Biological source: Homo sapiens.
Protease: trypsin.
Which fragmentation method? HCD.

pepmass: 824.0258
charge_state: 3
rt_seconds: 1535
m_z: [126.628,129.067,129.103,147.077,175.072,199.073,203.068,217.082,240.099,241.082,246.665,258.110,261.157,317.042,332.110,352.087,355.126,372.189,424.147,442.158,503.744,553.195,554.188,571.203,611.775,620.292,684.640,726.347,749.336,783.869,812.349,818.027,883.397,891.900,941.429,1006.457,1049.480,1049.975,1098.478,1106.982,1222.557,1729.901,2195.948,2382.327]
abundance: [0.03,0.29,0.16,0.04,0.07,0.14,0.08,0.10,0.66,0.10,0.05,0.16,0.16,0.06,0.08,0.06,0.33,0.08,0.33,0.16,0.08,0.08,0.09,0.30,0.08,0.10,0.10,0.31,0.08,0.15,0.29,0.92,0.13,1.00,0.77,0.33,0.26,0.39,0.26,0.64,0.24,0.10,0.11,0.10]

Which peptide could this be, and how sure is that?
EQDSEVSEDTKSEEKETEENK
Estimated confidence: 0.99

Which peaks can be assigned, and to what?
129.103 [y1-H2O+]; 175.072 [int(DS-CO)]; 199.073 [int(SE-H2O)]; 203.068 [int(DS)]; 217.082 [int(SE)]; 240.099 [b2-H2O+]; 241.082 [b2-NH3+]; 258.110 [b2+]; 261.157 [y2+]; 332.110 [int(DSE)]; 355.126 [b3-H2O+]; 372.189 [y3-H2O+]; 442.158 [b4-H2O+]; 503.744 [y8++]; 571.203 [b5-H2O+]; 611.775 [y10++]; 620.292 [y5+]; 726.347 [y12++]; 749.336 [y6+]; 783.869 [y13++]; 818.027 [precursor-H2O+++]; 883.397 [y15-NH3++]; 891.900 [y15++]; 941.429 [y16++]; 1006.457 [y8+]; 1049.480 [y18++]; 1049.975 [y18++ isotope]; 1098.478 [y19-NH3++]; 1106.982 [y19++]; 1222.557 [y10+]; 2195.948 [y19-NH3+]

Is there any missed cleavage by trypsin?
Missed cleavages: 2; C-terminal to K11 and K15.